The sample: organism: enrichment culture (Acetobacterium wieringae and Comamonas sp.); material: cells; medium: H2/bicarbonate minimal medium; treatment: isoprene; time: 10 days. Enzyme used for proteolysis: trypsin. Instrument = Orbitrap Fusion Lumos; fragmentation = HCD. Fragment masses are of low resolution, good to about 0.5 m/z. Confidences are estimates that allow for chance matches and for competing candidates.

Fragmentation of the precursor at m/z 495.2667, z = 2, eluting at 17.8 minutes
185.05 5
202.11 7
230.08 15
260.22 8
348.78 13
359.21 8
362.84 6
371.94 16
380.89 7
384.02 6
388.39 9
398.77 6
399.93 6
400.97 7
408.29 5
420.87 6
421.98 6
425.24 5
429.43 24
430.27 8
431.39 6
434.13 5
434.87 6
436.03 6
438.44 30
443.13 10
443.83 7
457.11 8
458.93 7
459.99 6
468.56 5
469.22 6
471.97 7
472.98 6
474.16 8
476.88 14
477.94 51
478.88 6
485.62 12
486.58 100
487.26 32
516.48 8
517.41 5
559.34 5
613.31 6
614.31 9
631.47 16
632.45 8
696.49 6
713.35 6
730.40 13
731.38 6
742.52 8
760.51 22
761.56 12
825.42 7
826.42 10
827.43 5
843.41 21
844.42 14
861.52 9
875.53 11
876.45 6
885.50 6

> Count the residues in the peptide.
Residues: 8.

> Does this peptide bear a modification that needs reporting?
No modification to report.

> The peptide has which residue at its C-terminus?
That is lysine (K).

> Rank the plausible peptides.
NDEDKKIK, probability 99%

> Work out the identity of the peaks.
260.22 -> y2 | 388.39 -> y3 | 516.48 -> y4 | 631.47 -> y5 | 760.51 -> y6 | 875.53 -> y7 | 438.44 -> y7++ | 230.08 -> b2 | 359.21 -> b3 | 474.16 -> b4 | 730.40 -> b6 | 843.41 -> b7 | 742.52 -> y6-H2O | 371.94 -> y6-H2O++ | 429.43 -> y7-H2O++ | 457.11 -> b4-NH3 | 713.35 -> b6-NH3 | 825.42 -> b7-H2O | 826.42 -> b7-NH3 | 202.11 -> a2 | 486.58 -> p-H2O++ | 632.45 -> y5 iso1 | 731.38 -> b6 iso1 | 761.56 -> y6 iso1 | 827.43 -> b7-NH3 iso1 | 844.42 -> b7 iso1 | 876.45 -> y7 iso1

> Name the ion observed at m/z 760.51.
m/z 760.51: y6, the last 6 residues (EDKKIK), charge 1+.

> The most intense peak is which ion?
m/z 486.58 is due to p-H2O++, that is, the whole peptide after loss of water.

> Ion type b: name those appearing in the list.
b2, b3, b4, b6 and b7.

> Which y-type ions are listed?
y2, y3, y4, y5, y6 and y7.